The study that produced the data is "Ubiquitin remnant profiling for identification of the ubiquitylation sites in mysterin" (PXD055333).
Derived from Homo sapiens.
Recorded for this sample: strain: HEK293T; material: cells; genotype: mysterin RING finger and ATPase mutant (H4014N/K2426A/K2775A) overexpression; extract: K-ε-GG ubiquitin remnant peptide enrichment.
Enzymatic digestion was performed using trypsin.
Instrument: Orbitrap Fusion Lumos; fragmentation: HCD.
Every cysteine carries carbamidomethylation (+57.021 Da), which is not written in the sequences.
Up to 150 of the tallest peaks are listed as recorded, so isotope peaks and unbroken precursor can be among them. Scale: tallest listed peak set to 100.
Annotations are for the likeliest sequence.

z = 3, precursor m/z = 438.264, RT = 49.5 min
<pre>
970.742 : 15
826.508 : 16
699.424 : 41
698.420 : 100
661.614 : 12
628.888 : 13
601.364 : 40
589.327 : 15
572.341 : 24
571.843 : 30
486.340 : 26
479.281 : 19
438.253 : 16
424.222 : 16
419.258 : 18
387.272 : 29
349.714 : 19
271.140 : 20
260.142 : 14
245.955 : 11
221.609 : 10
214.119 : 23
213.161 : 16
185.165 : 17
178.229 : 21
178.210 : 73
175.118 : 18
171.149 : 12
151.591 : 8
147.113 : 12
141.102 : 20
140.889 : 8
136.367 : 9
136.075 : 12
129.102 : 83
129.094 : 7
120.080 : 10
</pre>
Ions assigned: y1 (175.12), y6++ (349.71), y3 (387.27), y8++ (479.28), y4 (486.34), y5 (601.36), y6 (698.42), y6 isotope (699.42), y7 (826.51)
Match: LK(+114.04)MKPDVVLR (0.95)
Modified residues: a diglycine remnant of ubiquitin on K2
Elemental formula: C58H105N17O15S
Share of listed intensity explained: 36%
Protein: Zinc finger ZZ-type and EF-hand domain-containing protein 1 (ZZEF1, O43149)
Residues: 290-299
Protein's organism: Homo sapiens
Residues the ladder does not order: L1-K2, V8-L9